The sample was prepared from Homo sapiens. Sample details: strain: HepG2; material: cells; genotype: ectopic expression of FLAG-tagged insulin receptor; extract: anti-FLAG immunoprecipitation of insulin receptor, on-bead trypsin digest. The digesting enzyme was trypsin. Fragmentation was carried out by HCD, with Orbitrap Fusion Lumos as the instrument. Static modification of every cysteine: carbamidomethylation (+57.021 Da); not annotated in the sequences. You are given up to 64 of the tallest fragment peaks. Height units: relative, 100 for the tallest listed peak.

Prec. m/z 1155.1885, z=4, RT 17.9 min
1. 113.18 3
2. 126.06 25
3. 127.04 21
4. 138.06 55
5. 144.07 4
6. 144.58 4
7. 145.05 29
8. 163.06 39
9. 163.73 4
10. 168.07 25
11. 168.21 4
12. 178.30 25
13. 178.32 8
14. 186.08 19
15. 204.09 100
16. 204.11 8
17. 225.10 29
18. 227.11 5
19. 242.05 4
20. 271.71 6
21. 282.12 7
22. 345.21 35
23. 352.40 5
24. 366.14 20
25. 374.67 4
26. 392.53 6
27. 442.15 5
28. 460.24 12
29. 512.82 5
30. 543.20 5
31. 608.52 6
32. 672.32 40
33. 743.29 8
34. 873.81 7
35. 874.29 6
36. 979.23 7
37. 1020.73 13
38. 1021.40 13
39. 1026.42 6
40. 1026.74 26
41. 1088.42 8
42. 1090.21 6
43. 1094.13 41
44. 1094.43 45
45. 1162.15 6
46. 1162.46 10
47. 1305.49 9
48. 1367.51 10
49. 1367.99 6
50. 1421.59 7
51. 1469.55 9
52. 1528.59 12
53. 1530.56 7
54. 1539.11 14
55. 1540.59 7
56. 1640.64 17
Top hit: SHGCTAEGLCCHSECLGN(+1540.53)CSQPDDPTK [strong]
Calculated monoisotopic mass: 4616.7123 Da | Explained intensity: 47% | Bonds covered: 9 of 26 | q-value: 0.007 | Protein: Insulin receptor (INSR, P06213) | Location: 225-251 | Organism: Homo sapiens | Observed mass: 4616.725 Da | Residues whose order the peaks leave open: S1-H2, A6-E7, G8-C15, L16-Q21, P22-D23, P25-K27
Peak assignments: 138.06: oxonium HexNAc fragment; 144.07: oxonium HexNAc fragment; 168.07: oxonium HexNAc-2H2O; 186.08: oxonium HexNAc-H2O; 204.09: oxonium HexNAc; 225.10: b2+; 282.12: b3+; 345.21: y3+; 366.14: oxonium HexHexNAc; 442.15: b4+; 460.24: y4+; 543.20: b5+; 672.32: y6+; 743.29: b7+; 873.81: b15++; 1539.11: Y0++; 1640.64: Y1++